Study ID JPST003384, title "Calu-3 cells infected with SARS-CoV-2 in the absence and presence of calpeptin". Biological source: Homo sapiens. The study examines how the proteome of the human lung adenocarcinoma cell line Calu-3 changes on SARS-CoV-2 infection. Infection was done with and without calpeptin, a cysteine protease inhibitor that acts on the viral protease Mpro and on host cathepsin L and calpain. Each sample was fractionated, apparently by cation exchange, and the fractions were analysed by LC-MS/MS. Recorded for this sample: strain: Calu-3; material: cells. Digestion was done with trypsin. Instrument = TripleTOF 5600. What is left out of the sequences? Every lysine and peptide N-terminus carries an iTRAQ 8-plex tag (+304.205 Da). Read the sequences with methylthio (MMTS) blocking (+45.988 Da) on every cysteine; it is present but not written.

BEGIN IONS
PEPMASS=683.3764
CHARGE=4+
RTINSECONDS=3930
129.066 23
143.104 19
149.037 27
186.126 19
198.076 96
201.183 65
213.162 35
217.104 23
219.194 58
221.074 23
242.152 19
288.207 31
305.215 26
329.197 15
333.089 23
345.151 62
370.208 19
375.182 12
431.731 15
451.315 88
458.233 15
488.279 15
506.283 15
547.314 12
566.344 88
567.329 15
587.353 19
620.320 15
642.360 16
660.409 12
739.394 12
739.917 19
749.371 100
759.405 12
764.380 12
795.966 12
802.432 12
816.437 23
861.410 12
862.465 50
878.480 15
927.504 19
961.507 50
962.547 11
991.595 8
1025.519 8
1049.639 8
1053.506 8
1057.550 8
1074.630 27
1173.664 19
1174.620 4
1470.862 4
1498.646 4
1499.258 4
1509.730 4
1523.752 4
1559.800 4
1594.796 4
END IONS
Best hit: SNNEIVLVLQQFDFNVDK - 99%
Chemical formula: C109[13C]14H196N30[15N]2O37
Calculated mass: 2729.4850 Da
Precursor error: -3.1 ppm
Matched intensity: 35%
Protein: SPATS2-like protein (SPATS2L, Q9NUQ6)
Location: 25-42
Taxon: Homo sapiens
Measured neutral mass: 2729.476 Da
Order not shown by the fragments: S1-N2, L9-V16
Fragment annotation: {"451.315": "y(1)", "566.344": "y(2)", "506.283": "b(2)", "620.320": "b(3)", "749.371": "b(4)", "862.465": "b(5)", "961.507": "b(6)", "1074.630": "b(7)", "1173.664": "b(8)", "488.279": "b(2)-18", "370.208": "LQQ internal"}